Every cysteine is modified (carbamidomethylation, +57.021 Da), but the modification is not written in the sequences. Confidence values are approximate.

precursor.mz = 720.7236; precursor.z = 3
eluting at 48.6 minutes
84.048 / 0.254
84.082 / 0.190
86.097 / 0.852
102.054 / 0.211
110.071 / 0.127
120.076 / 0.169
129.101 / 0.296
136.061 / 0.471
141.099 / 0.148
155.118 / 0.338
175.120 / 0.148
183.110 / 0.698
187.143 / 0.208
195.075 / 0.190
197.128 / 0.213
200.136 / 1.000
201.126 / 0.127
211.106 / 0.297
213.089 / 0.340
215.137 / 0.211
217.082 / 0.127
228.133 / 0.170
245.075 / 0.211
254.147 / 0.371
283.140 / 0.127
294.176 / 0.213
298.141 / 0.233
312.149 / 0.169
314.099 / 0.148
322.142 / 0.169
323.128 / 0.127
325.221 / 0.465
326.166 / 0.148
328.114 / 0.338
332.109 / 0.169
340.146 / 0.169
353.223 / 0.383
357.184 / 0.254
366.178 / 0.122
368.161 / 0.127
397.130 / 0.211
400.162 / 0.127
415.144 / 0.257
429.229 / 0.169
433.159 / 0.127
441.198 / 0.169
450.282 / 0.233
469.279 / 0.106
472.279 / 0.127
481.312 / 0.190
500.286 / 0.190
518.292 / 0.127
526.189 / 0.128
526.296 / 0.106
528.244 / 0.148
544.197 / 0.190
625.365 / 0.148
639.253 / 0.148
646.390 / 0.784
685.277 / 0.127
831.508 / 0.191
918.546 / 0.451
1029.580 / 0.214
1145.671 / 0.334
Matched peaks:
294.18 y2
197.13 y3^2
450.28 y4
646.39 y6
831.51 y8
918.55 y9
1145.67 y11
228.13 b2
357.18 b3
129.10 y1-H2O
1029.58 y10-NH3
211.11 b2-NH3
340.15 b3-NH3
200.14 a2
254.15 internal PVG
314.10 internal ESD-H2O
325.22 internal KPV
332.11 internal ESD
353.22 internal PVGV
433.16 internal SDET
500.29 internal PVGVF
84.08 imm K-NH3
86.10 imm L/I
102.05 imm E
Putative peptide: NLESDETLLVQSGKPVGVFK
Confidence: 90%
Lower-ranked matches: none close
PTMs: none | Elemental formula: C96H158N24O32 | Calculated mass: 2159.1474 Da | Error: +0.7 ppm | Explained intensity: 50% | Bond coverage: 9 of 19 | Precursor neutral mass: 2159.149 Da | Residues whose order the peaks leave open: N1-L2, S4-L9, V10-Q11, G13-K14, P15-V16, F19-K20

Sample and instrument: Enzyme: trypsin.